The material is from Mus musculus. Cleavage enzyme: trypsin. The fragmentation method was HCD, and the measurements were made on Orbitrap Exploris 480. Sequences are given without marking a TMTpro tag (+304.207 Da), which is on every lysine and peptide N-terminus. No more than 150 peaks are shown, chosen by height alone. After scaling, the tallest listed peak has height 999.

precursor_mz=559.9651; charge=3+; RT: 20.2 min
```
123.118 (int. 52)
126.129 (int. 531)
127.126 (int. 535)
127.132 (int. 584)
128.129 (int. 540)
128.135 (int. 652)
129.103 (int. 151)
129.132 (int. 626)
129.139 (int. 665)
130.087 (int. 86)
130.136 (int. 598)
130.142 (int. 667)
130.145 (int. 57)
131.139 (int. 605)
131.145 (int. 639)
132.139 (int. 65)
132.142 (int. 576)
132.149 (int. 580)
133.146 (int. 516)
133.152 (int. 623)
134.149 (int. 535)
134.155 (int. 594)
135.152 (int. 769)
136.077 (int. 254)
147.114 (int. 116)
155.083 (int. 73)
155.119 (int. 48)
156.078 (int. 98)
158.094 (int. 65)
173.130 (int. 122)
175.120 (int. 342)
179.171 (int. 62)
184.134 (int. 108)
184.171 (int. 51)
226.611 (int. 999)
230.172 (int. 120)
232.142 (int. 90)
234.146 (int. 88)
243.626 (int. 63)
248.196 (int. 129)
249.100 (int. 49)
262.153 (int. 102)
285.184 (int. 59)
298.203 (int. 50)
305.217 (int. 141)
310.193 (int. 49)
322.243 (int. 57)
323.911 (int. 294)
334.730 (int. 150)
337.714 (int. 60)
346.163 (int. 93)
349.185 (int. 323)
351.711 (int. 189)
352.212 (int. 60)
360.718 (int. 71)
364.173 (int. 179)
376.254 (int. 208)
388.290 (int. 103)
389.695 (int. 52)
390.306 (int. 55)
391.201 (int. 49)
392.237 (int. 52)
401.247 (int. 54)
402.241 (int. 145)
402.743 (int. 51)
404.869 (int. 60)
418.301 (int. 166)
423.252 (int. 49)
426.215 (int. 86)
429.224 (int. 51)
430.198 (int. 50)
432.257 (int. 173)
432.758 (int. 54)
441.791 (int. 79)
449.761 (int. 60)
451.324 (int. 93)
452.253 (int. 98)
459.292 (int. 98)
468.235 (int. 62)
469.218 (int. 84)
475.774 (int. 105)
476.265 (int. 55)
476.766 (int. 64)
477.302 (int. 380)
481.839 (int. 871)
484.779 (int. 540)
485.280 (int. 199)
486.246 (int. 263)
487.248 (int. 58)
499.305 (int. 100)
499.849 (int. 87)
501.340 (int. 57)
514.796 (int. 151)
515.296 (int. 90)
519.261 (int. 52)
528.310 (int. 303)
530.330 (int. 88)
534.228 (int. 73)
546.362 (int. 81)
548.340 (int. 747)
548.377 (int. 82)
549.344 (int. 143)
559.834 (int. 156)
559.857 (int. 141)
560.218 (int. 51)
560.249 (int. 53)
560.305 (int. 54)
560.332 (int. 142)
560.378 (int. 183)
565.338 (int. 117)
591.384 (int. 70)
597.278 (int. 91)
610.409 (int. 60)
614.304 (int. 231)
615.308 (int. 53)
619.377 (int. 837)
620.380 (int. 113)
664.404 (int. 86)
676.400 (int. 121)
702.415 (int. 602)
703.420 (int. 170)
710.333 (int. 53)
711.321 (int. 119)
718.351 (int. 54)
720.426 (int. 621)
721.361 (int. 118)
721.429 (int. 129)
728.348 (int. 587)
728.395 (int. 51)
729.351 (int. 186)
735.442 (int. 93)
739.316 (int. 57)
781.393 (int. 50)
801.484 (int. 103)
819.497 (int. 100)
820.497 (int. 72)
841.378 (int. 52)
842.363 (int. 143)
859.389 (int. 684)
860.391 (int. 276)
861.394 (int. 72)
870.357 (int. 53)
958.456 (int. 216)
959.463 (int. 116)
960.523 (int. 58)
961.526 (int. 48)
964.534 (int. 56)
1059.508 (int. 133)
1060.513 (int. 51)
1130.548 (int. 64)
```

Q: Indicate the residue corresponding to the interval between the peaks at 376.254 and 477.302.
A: The gap is 101.048, which matches threonine (T), residue mass 101.048.

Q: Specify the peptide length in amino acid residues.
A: Residue count: 13.

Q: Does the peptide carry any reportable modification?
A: No, none to report.

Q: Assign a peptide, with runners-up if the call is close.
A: {"ATAATVMNQHSSR": 0.99}

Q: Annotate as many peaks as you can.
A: 126.129 tag reporter, 127.126 tag reporter, 127.132 tag reporter, 128.129 tag reporter, 128.135 tag reporter, 129.132 tag reporter, 129.139 tag reporter, 130.136 tag reporter, 130.142 tag reporter, 130.145 tag reporter, 131.139 tag reporter, 131.145 tag reporter, 132.139 tag reporter, 132.142 tag reporter, 132.149 tag reporter, 133.146 tag reporter, 133.152 tag reporter, 134.149 tag reporter, 134.155 tag reporter, 135.152 tag reporter, 158.094 y1-NH3, 175.120 y1, 243.626 y4++, 262.153 y2, 305.217 intact tag, 349.185 y3, 376.254 b1, 430.198 y7++, 459.292 b2-H2O, 468.235 y4-H2O, 469.218 y4-NH3, 477.302 b2, 486.246 y4, 487.248 y4 13C, 530.330 b3-H2O, 548.340 b3, 549.344 b3 13C, 591.384 a4, 597.278 y5-NH3, 614.304 y5, 615.308 y5 13C, 619.377 b4, 620.380 b4 13C, 702.415 b5-H2O, 703.420 b5-H2O 13C, 710.333 y6-H2O, 711.321 y6-NH3, 720.426 b5, 721.429 b5 13C, 728.348 y6, 729.351 y6 13C, 801.484 b6-H2O, 819.497 b6, 820.497 b6 13C, 841.378 y7-H2O, 842.363 y7-NH3, 859.389 y7, 860.391 y7 13C, 861.394 y7 13C2, 958.456 y8, 959.463 y8 13C, 1059.508 y9, 1060.513 y9 13C, 1130.548 y10

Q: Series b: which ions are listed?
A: b1, b2, b3, b4, b5 and b6.

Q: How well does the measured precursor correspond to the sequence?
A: Calculated m/z 559.9602 implies an error of +8.7 ppm.

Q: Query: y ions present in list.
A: y1, y2, y3, y4, y5, y6, y7, y8, y9 and y10.